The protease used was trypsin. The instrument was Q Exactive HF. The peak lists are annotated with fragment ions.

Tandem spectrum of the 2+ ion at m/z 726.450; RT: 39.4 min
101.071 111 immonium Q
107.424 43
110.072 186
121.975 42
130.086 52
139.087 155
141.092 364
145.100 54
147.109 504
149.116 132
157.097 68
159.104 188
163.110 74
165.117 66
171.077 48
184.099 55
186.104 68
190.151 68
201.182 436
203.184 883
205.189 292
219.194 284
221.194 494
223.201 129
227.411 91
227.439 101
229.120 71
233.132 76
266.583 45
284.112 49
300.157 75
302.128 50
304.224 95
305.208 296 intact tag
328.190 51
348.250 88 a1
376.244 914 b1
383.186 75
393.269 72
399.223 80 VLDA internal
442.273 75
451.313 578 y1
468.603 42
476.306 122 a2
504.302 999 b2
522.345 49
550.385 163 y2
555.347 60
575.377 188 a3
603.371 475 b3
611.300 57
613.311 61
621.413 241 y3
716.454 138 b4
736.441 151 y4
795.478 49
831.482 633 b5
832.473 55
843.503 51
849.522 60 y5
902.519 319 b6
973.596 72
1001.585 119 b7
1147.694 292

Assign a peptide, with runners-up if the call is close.
[iTRAQ8plex]-AQVLDAVK[iTRAQ8plex] (confidence 0.99)

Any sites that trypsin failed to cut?
No missed cleavages.

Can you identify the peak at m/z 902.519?
That peak, m/z 902.519, is b6: the first 6 residues (AQVLDA), charge 1+.